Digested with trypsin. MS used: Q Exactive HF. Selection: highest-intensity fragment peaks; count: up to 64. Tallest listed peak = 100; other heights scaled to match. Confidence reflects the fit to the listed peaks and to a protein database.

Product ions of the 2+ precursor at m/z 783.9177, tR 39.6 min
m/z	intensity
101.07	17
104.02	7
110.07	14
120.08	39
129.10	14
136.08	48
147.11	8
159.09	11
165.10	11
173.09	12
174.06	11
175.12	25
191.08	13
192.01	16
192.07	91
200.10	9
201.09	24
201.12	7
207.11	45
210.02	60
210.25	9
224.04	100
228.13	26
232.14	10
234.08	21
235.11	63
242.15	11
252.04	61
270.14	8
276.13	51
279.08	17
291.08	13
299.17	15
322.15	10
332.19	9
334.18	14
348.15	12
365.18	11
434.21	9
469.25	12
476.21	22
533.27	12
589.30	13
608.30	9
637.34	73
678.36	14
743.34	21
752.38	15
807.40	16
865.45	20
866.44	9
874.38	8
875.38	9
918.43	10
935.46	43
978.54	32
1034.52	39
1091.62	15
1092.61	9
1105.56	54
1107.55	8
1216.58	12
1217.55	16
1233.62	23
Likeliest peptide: AEFQIIIDPAHQGK [99%]
Modified residues: none | Theoretical neutral mass: 1565.8202 Da | Intensity explained: 25% | Residues the ladder does not order: A1-E2, P9-A10, Q12-G13
Annotated peaks: 101.07 (imm(Q)); 110.07 (imm(H)); 120.08 (imm(F)); 129.10 (y1-H2O); 147.11 (y1); 173.09 (a2); 201.09 (b2); 332.19 (y3); 348.15 (b3); 434.21 (internal PAHQ); 469.25 (y4); 476.21 (b4); 589.30 (b5); 637.34 (y6); 752.38 (y7); 865.45 (y8); 978.54 (y9); 1091.62 (y10)